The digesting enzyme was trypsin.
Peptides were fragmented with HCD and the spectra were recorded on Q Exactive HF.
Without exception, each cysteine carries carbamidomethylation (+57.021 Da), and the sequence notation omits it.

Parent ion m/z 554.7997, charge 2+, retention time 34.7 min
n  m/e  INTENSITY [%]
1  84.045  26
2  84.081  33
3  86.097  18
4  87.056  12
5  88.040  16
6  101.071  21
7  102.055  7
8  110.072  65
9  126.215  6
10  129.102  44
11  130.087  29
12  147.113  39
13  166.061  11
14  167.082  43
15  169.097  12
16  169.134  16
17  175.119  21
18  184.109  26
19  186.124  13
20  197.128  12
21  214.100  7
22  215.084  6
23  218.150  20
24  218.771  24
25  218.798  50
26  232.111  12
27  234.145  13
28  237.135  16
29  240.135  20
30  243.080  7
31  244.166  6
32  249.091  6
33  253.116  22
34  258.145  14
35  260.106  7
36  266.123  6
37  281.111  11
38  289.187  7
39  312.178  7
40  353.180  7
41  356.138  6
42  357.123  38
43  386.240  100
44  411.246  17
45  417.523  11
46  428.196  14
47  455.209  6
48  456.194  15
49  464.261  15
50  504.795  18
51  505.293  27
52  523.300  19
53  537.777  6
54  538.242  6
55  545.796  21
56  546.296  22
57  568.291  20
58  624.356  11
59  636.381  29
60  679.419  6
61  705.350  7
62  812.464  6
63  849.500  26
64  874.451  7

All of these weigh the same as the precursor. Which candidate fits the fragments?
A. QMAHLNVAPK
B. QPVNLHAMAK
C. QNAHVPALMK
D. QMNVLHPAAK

Option: D; peptide: QMNVLHPAAK. Totals of matched b and y ions: 4 for A, 2 for B, 1 for C and 8 for D.

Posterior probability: 99%
Peak assignments: y1 = 147.113, y2 = 218.150, y3 = 289.187, y4 = 386.240, y5 = 523.300, y6 = 636.381, y8 = 849.500, b2 = 260.106, y1-H2O = 129.102, y1-NH3 = 130.087, b2-NH3 = 243.080, b3-H2O = 356.138, b3-NH3 = 357.123, b4-H2O = 455.209, b4-NH3 = 456.194, b5-H2O = 568.291, b6-H2O = 705.350, b6-H2O 2+ = 353.180, a1 = 101.071, a2 = 232.111, precursor-H2O 2+ = 545.796, int. PA = 169.097, int. PAA = 240.135, int. NVLH = 464.261, imm. Q-NH3 = 84.045, imm. K-NH3 = 84.081, imm. L/I = 86.097, imm. N = 87.056, imm. H = 110.072, precursor-H2O 2+ M+1 = 546.296